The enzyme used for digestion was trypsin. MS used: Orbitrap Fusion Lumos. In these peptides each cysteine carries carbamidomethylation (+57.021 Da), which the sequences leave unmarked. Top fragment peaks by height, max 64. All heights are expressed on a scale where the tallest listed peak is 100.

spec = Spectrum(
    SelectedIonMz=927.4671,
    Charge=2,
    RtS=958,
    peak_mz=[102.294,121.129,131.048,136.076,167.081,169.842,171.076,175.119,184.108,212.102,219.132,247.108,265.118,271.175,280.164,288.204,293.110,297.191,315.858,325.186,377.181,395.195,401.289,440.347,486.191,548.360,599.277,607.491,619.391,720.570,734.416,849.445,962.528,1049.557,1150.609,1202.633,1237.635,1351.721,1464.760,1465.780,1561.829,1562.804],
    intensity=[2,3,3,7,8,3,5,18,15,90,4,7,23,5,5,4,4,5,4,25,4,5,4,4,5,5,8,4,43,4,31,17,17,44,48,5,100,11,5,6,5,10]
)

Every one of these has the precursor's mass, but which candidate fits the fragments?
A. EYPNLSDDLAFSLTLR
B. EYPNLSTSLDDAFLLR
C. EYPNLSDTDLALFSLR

It's B: EYPNLSTSLDDAFLLR.

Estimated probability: 0.99
Annotation: {"175.119": "y(1)", "288.204": "y(2)", "401.289": "y(3)", "548.360": "y(4)", "619.391": "y(5)", "734.416": "y(6)", "849.445": "y(7)", "962.528": "y(8)", "1049.557": "y(9)", "1150.609": "y(10)", "1237.635": "y(11)", "1464.760": "y(13)", "1561.829": "y(14)", "293.110": "b(2)", "271.175": "y(2)-NH3", "486.191": "b(4)-H2O", "599.277": "b(5)-H2O", "265.118": "a(2)", "184.108": "int(PN-CO)", "212.102": "int(PN)", "325.186": "int(PNL)", "136.076": "Y immonium"}